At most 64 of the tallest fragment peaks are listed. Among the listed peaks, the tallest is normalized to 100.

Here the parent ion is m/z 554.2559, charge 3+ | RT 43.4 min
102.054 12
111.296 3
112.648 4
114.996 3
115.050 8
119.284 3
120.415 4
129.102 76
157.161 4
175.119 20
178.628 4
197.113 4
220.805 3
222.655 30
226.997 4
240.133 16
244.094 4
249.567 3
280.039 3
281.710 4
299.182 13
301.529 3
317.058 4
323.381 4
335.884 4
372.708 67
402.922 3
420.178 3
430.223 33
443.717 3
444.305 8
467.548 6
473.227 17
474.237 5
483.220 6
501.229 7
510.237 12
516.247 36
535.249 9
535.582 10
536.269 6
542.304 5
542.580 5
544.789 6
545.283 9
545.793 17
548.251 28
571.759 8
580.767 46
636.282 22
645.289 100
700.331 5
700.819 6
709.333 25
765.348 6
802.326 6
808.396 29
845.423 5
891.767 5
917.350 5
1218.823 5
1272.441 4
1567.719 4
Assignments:
175.119  y1
444.305  y3
222.655  y3++
372.708  y6++
430.223  y7++
516.247  y9++
580.767  y10++
645.289  y11++
709.333  y12++
473.227  y12+++
535.249  y14+++
115.050  b2
244.094  b3
501.229  b5
802.326  b8
917.350  b9
542.304  y4-NH3
571.759  y10-H2O++
636.282  y11-H2O++
700.331  y12-H2O++
700.819  y12-NH3++
765.348  y13-NH3++
483.220  b5-H2O
548.251  parent-H2O+++
102.054  imm E
535.582  y14+++ iso1
Ranked matches:
#1 GGEKEEGDDGQDLRR, 99%
Molecular formula: C64H105N23O29
Calculated monoisotopic mass: 1659.7449 Da
Precursor error: +0.6 ppm
Explained intensity: 65%
Cleavages seen: 10 of 14
From protein: A-kinase anchor protein 13 (AKAP13, Q12802)
Taxon: Homo sapiens
Residues whose order the peaks leave open: G7-D8, G10-D12, L13-R14

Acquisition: The analysed material came from Homo sapiens. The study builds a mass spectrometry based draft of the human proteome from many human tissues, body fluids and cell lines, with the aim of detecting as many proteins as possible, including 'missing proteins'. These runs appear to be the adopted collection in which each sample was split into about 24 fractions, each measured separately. Digestion: trypsin. Fragmentation method: HCD.